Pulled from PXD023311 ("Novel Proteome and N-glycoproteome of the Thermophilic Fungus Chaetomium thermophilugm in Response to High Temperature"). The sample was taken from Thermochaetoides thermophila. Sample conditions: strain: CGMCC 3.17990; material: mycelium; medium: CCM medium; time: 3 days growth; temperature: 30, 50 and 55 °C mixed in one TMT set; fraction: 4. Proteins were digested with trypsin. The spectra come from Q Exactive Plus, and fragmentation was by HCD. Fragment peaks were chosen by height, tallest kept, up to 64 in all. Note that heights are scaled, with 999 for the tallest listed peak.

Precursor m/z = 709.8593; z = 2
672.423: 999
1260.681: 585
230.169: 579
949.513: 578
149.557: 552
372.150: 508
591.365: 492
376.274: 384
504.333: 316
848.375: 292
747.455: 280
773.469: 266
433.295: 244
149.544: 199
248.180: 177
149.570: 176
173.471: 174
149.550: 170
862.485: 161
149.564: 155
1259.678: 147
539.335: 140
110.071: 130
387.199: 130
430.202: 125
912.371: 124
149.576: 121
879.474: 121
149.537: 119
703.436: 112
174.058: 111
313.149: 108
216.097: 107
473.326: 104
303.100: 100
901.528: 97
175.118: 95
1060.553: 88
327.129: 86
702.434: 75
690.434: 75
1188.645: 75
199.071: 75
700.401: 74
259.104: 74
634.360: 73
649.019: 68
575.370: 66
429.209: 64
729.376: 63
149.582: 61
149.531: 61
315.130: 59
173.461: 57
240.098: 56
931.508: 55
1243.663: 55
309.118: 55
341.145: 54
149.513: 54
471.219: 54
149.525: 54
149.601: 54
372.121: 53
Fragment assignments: 376.27 y1 +K[TMT6plex] | 504.33 y2 +Q | 575.37 y3 +A | 672.42 y4 +P | 773.47 y5 +T | 901.53 y6 +Q | 174.06 b1 +[Acetyl]-M | 303.10 b2 +E | 372.12 b3-18 | 230.17 cleaved tag
Possible identities:
- [Acetyl]-MESQQTPAQK[TMT6plex], 99%
Modified residues: acetylation on the N-terminus and a TMT 6/10/11-plex tag on K10 | Formula: C56[13C]4H100N15[15N]O21S | Calculated mass: 1417.7074 Da | Precursor mass error: -2.4 ppm | Share of listed intensity explained: 27% | Bond coverage: 8 of 9 | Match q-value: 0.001 | Protein match: Proteophosphoglycan 5 (CTHT_0023600, G0S502) | Residues: 1-10 | Organism: Chaetomium thermophilum